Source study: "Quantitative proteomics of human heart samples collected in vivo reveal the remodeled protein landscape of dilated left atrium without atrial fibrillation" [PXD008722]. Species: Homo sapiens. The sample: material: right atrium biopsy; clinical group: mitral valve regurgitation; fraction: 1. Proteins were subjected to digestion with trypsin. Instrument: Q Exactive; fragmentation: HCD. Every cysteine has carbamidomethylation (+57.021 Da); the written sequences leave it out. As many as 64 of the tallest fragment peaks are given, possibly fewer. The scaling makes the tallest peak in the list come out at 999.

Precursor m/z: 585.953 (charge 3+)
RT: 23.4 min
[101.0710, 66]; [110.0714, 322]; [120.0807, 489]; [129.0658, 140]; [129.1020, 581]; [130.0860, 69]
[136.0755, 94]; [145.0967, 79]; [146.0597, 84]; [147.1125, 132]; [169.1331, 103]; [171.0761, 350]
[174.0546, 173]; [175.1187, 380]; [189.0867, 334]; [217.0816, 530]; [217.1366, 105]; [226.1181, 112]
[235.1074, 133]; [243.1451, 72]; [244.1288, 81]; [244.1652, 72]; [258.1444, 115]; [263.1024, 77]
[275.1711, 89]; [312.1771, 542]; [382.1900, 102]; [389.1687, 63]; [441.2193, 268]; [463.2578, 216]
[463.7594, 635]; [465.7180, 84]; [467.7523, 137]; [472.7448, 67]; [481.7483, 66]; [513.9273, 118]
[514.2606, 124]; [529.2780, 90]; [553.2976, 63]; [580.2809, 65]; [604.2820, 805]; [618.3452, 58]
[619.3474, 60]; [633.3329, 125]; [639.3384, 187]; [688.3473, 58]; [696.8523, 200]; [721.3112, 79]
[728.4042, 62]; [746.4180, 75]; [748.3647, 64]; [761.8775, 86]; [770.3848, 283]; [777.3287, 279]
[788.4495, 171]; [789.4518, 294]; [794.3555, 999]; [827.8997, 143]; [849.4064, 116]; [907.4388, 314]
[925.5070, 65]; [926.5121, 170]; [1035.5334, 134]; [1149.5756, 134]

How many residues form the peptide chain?
Its length is 13 residues.

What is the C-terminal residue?
R = arginine.

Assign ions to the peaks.
y5 = 794.3555; y4 = 604.2820; y2 = 312.1771; b2 = 217.0816; imm. F = 120.0807; y1 = 175.1187; a2 = 189.0867; imm. H = 110.0714; y6 = 907.4388; y11(2+) = 770.3848; y5-NH3 = 777.3287; y3 = 441.2193; y10(2+) = 696.8523; y9(2+) = 639.3384; y12(2+) = 827.8997; y8 = 1149.5756; y7 = 1035.5334; DF-CO internal = 235.1074; y11(3+)+i = 514.2606; y11(3+) = 513.9273; b7 = 849.4064; imm. Y = 136.0755; y11-NH3(2+) = 761.8775; DK internal = 244.1288; b6 = 721.3112; DF internal = 263.1024; KN internal = 243.1451; b8-H2O(2+) = 472.7448; b8(2+) = 481.7483; p-NH3(3+) = 580.2809; y5-NH3(2+) = 389.1687

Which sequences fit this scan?
TDFDKNKIW[Trp->Kynurenin]YEHR
Probability: 90%
Could also be: none close